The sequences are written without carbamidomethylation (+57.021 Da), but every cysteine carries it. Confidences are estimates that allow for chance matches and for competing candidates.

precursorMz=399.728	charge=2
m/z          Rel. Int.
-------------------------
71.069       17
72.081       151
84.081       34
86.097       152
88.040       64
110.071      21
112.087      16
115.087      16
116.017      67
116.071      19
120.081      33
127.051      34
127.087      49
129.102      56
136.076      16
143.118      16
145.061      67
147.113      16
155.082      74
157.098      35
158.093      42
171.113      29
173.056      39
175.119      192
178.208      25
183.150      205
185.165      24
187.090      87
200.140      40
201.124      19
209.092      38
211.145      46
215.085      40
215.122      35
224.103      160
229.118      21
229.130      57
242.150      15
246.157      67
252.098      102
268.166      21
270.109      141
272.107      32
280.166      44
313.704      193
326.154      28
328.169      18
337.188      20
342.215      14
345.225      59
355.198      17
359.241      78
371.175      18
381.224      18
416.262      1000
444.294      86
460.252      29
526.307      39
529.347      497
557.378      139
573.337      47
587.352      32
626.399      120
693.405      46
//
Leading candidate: N[Deamidated]GPIAAVR, secure
Modifications: deamidation on N1
Matched intensity: 66%
Fragment ions: V immonium at 72.081, L/I immonium at 86.097, a(1) at 88.040, R-NH3 immonium at 112.087, internal GP-CO at 127.087, internal AV-CO at 143.118, a(2) at 145.061, internal GP at 155.082, y(1)-NH3 at 158.093, internal AV at 171.113, b(2) at 173.056, y(1) at 175.119, internal PI-CO at 183.150, internal PI at 211.145, internal AAV at 242.150, b(3)-H2O at 252.098, internal GPI at 268.166, b(3) at 270.109, y(6)++ at 313.704, y(7)++ at 342.215, y(3) at 345.225, y(4) at 416.262, y(5) at 529.347, y(6) at 626.399

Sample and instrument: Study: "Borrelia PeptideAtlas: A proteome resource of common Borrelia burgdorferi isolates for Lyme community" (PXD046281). Organism: Borreliella burgdorferi.